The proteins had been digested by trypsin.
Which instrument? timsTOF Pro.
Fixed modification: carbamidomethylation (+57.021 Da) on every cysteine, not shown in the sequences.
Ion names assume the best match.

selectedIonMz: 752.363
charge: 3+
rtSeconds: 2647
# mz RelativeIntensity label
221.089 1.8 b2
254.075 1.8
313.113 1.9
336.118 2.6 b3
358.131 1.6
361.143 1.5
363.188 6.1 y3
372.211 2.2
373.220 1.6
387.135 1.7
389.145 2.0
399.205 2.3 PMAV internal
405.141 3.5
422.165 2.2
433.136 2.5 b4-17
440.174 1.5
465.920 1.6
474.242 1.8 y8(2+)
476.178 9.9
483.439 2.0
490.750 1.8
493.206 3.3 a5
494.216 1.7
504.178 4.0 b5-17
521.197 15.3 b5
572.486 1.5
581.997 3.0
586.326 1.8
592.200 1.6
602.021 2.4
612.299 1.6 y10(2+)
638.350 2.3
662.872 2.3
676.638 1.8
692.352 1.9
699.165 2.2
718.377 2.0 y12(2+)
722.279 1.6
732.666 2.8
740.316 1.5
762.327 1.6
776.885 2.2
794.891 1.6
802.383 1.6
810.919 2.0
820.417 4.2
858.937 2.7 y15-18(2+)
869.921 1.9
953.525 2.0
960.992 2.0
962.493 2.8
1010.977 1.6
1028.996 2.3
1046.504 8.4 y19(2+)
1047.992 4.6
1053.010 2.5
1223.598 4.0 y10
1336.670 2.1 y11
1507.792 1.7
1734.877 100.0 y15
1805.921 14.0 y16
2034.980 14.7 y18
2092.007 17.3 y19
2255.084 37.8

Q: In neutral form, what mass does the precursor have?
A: Neutral mass: 2254.067 Da; formula: (m/z − 1.00728) × 3.

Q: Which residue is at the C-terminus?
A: K (lysine).

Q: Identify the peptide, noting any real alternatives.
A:
#1 YGDNAPMAVIEFVDRDVSEK	99%

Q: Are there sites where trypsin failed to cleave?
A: 1 left uncut: after R15.

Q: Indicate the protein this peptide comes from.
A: Large ribosomal subunit protein bL17 (rplQ, B8H4G0), residues 104 to 123.

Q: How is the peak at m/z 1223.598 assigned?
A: m/z 1223.598 corresponds to y10, i.e. the last 10 residues (EFVDRDVSEK), charge 1+.

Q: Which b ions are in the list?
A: b2, b3 and b5.